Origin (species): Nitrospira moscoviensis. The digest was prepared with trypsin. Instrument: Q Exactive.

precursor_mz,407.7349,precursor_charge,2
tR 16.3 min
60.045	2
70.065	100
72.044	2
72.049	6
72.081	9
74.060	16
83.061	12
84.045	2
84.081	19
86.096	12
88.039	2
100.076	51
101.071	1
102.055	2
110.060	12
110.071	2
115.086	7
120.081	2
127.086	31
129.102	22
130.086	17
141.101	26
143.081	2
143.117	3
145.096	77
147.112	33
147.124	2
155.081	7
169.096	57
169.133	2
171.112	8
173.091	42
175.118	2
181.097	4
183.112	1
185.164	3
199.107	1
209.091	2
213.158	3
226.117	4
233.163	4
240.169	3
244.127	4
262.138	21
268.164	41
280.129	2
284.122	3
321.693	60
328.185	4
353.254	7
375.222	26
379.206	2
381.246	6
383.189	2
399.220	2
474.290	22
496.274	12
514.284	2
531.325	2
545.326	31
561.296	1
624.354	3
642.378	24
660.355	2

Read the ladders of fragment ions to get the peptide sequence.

The precursor sits at m/z 407.7349 with charge 2+, so the neutral mass is 813.455 Da.

Here is the y series, read from the C-terminus and starting from water plus a proton (19.018):
y1 147.112: +128.094 = K
y2 262.138: +115.026 = D
y3 375.222: +113.084 = L/I
y4 474.290: +99.068 = V
y5 545.326: +71.036 = A
y6 642.378: +97.052 = P
From the final y ion to the whole peptide (MH+): 172.08 = maybe A + T; order not shown

Result: {172.08}PAVLDK, incomplete where a mass is shown. Any L could be I.

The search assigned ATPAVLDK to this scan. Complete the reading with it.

- AT: calculated 172.085, observed 172.08
Calculated mass 813.460 Da; observed 813.455 Da.

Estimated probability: 0.99
Ions assigned:
immonium P: 70.065
immonium V: 72.081
immonium T: 74.060
immonium K-NH3: 84.081
immonium L/I: 86.096
immonium D: 88.039
y1-H2O: 129.102
y1-NH3: 130.086
internal PA-CO: 141.101
internal AV-CO: 143.117
a2: 145.096
y1: 147.112
b2-H2O: 155.081
internal PA: 169.096
internal AV: 171.112
b2: 173.091
internal TP-H2O: 181.097
internal VL-CO: 185.164
internal TP: 199.107
internal VL: 213.158
y2-H2O: 244.127
y2: 262.138
internal PAV: 268.164
y6(2+): 321.693
internal VLD: 328.185
y3: 375.222
internal PAVL: 381.246
p-NH3(2+): 399.220
y4: 474.290
internal PAVLD: 496.274
y5: 545.326
y6: 642.378